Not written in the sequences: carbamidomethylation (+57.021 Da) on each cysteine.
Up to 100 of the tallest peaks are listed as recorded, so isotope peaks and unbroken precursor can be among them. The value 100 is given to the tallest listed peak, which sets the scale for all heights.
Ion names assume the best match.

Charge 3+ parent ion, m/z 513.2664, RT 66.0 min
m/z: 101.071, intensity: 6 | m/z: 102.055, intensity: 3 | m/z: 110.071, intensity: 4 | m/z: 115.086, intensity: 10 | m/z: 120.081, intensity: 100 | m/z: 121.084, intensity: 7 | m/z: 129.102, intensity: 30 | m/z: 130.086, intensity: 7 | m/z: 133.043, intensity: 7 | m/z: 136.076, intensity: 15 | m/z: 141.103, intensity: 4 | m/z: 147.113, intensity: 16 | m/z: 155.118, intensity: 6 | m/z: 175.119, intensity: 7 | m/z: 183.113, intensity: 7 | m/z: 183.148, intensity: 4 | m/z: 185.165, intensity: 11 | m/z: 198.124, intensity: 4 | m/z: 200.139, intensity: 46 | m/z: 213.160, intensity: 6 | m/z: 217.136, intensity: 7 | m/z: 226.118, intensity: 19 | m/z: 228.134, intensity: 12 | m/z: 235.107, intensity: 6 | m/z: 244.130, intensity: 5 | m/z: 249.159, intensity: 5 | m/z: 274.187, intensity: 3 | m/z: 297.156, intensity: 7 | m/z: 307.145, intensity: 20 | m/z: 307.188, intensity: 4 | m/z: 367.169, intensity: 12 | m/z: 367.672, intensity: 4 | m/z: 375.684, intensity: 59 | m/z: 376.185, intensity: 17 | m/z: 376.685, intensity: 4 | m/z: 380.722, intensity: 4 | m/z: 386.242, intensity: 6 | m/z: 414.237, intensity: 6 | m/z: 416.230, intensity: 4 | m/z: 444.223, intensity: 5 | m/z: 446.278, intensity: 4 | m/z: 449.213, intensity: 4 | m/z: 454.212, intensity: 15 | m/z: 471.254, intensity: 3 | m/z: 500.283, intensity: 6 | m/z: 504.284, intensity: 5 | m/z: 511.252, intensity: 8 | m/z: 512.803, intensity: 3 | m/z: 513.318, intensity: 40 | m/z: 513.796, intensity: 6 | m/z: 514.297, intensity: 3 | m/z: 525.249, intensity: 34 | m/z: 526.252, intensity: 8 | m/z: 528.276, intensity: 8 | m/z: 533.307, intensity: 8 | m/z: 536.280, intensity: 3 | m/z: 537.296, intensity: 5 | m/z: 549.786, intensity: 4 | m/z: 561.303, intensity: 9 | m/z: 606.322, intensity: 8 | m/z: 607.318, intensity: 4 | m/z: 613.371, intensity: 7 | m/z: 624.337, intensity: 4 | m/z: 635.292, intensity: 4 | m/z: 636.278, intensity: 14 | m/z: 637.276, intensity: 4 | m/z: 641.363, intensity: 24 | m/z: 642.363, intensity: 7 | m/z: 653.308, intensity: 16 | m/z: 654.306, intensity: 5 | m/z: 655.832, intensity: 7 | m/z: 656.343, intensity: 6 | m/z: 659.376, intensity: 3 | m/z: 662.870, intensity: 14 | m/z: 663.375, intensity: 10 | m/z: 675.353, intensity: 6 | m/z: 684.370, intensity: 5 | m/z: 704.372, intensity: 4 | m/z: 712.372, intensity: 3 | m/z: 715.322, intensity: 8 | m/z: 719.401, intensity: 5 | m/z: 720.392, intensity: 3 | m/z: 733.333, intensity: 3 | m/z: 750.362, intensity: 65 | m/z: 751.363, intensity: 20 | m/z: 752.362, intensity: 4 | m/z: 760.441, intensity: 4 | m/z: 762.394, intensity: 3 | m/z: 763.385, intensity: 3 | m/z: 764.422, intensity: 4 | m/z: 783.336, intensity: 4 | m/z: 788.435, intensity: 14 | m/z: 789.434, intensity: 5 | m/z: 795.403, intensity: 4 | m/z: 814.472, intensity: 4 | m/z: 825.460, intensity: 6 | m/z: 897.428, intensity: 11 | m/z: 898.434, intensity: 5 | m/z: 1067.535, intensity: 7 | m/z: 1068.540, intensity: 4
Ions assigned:
101.071  imm. Q
120.081  imm. F
121.084  imm. F+i
129.102  y1-H2O
130.086  y1-NH3
133.043  imm. C(cam)
147.113  y1
198.124  internal PQ-CO
200.139  a2
226.118  internal PQ
228.134  b2
244.130  internal DK
297.156  internal PQA
307.145  y2
367.169  y6-NH3²⁺
367.672  y6-NH3²⁺+i
375.684  y6²⁺
376.185  y6²⁺+i
376.685  y6²⁺+2i
414.237  internal IDKG
444.223  internal FPQA
446.278  internal KGIF
449.213  y7²⁺
454.212  y3
471.254  b4
500.283  a5
511.252  b5-NH3
525.249  y4
526.252  y4+i
528.276  b5
607.318  b11-H2O²⁺
613.371  a6
624.337  b6-NH3
636.278  y5-NH3
637.276  y5-NH3+i
641.363  b6
642.363  b6+i
653.308  y5
654.306  y5+i
655.832  y11²⁺
712.372  y12²⁺
733.333  y6-NH3
750.362  y6
751.363  y6+i
752.362  y6+2i
760.441  a7
788.435  b7
789.434  b7+i
897.428  y7
898.434  y7+i
1067.535  y9
1068.540  y9+i
Leading candidate: NIDKGIFPQAFCK
Conf.: near certain, 99%
Formula: C70H108N18O19S; Error: +1.0 ppm; Matched intensity: 70%; Bonds covered: 11 of 12; Order not fixed by the main ion series: D3-K4

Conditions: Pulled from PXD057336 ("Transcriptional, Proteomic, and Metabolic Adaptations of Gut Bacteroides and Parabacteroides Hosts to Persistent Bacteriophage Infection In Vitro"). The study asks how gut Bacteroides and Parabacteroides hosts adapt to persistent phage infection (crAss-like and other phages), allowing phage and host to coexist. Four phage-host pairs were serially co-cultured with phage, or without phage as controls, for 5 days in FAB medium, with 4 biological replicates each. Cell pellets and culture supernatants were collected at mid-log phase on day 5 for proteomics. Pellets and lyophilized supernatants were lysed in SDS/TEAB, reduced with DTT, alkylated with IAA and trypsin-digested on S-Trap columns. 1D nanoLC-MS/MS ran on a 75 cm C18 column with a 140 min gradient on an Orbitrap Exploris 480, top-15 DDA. Protease: trypsin. Peptides were fragmented with HCD and the spectra were recorded on Orbitrap Exploris 480.